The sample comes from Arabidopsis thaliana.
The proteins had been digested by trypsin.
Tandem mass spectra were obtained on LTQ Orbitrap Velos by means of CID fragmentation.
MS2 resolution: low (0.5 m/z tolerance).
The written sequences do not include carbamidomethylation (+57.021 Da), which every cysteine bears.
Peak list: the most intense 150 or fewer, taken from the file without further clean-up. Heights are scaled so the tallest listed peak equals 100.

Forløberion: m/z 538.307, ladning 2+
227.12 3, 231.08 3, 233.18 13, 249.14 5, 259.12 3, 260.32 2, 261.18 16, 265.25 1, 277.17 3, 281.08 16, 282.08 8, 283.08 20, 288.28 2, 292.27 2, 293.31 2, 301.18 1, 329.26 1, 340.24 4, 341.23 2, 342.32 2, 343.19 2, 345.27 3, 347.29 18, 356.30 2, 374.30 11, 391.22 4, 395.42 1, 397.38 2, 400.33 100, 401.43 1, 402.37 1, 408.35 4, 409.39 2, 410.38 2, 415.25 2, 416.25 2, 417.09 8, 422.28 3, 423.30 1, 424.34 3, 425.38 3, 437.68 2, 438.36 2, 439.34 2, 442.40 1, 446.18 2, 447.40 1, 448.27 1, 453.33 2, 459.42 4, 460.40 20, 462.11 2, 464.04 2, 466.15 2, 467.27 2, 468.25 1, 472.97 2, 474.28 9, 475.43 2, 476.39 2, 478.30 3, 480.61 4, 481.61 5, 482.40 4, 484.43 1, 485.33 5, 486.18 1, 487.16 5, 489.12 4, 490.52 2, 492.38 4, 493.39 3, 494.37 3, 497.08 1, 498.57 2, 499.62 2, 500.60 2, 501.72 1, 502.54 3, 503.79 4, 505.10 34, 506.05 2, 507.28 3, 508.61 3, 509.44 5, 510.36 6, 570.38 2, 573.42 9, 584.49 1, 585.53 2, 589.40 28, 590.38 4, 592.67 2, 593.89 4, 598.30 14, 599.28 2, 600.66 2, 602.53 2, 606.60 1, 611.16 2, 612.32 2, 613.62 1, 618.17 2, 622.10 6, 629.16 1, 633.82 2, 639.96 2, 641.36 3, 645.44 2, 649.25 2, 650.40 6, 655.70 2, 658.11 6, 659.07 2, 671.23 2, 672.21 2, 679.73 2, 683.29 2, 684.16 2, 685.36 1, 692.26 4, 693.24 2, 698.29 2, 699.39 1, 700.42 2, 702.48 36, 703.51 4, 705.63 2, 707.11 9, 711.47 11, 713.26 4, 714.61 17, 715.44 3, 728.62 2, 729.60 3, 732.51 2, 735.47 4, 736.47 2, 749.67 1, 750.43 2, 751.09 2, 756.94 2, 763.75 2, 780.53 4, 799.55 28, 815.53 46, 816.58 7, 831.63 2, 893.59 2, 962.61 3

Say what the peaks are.
* 347.29 = y3 +SIK
* 460.40 = y4 +L
* 573.42 = y5 +L
* 702.48 = y6 +E
* 799.55 = y7 +P
* 400.33 = y7²⁺
* 277.17 = b2 +EF
* 374.30 = b3 +P
* 259.12 = b2-H2O
* 485.33 = b4-H2O
* 598.30 = b5-H2O
* 711.47 = b6-H2O
* 249.14 = a2
* 486.18 = b4-H2O+i
* 599.28 = b5-H2O+i
* 703.51 = y6+i

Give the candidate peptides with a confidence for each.
EFPELLSIK [90%]; LFRGDIAQR [5%]
The fragments do not clearly separate these candidates.

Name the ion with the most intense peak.
mz=400.33; ion=y7²⁺; description=the last 7 residues (PELLSIK), charge 2+

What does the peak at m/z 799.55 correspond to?
The identity of the m/z 799.55 peak is y7: the last 7 residues (PELLSIK), charge 1+.

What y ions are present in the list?
y3, y4, y5, y6 and y7.

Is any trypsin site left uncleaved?
No missed cleavages.